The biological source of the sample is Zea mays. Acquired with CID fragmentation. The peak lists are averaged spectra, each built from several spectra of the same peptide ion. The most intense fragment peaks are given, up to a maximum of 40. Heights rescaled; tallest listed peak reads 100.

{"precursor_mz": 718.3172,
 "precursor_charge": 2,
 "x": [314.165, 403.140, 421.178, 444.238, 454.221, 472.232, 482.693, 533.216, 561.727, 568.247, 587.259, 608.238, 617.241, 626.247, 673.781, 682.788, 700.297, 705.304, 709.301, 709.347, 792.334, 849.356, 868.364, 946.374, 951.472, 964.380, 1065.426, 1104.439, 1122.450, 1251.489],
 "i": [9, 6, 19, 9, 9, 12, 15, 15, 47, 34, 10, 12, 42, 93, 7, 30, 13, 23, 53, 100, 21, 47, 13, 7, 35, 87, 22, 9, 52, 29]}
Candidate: ALEGTN(+0.98)GSHFMDR, probability 99%
Monoisotopic mass: 1434.6198 Da
Share of listed intensity explained: 82%
Bonds covered: 10 of 12
Residues the ladder does not order: M11-R13
Peak assignments: 626.247 (y11^2), 964.380 (y8), 709.301 (parent-H2O^2), 1122.450 (y10), 561.727 (y10^2), 849.356 (y7), 617.241 (y11-H2O^2), 568.247 (y4), 682.788 (y12^2), 1251.489 (y11), 705.304 (y5), 1065.426 (y9), 792.334 (y6), 421.178 (y3), 482.693 (y8^2), 533.216 (y9^2), 868.364 (b9), 472.232 (b5), 587.259 (b6), 314.165 (b3), 454.221 (b5-H2O), 1104.439 (y10-H2O), 444.238 (a5), 673.781 (y12-H2O^2), 946.374 (y8-H2O), 403.140 (internal-EGTN(+0.98))